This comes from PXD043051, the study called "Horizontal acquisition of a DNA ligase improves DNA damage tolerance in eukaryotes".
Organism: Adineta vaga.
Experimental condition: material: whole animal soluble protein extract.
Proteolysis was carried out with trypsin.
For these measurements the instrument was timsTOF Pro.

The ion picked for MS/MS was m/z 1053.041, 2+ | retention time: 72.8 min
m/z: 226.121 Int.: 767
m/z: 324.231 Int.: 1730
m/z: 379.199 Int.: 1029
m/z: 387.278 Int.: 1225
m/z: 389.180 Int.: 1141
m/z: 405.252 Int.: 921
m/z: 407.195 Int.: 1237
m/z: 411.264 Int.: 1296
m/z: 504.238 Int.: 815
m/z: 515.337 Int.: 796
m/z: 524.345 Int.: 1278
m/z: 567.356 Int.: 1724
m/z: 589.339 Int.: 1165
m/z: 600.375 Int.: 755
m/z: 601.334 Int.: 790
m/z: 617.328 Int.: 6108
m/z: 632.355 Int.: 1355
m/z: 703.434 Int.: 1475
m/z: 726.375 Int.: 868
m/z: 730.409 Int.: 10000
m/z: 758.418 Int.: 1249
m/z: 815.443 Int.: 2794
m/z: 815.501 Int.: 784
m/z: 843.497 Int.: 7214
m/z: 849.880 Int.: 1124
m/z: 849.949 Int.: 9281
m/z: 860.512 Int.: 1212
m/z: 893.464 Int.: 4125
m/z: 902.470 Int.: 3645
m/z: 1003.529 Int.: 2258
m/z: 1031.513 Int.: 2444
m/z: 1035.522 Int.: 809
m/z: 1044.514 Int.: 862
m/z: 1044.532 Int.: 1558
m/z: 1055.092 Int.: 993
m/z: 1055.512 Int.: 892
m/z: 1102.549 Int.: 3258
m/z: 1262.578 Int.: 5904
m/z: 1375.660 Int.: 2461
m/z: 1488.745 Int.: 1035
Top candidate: YGVSPLLLC[+57.0215]AESGNQELVR (99%)
Monoisotopic mass: 2104.0623 Da | Matched intensity: 77% | Backbone bonds with an ion: 12 of 18 | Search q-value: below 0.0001
Fragment assignments:
y3 387.278
y6 758.418
y7 815.443
y8 902.470
y9 1031.513
y10 1102.549
y11 1262.578
y12 1375.660
y13 1488.745
y15 2+ 849.949
y16 2+ 893.464
b4 407.195
b5 504.238
b6 617.328
b7 730.409
b8 843.497
b9 1003.529
b4-H2O 389.180
a4 379.199
a8 815.501
prec-NH3 2+ 1044.532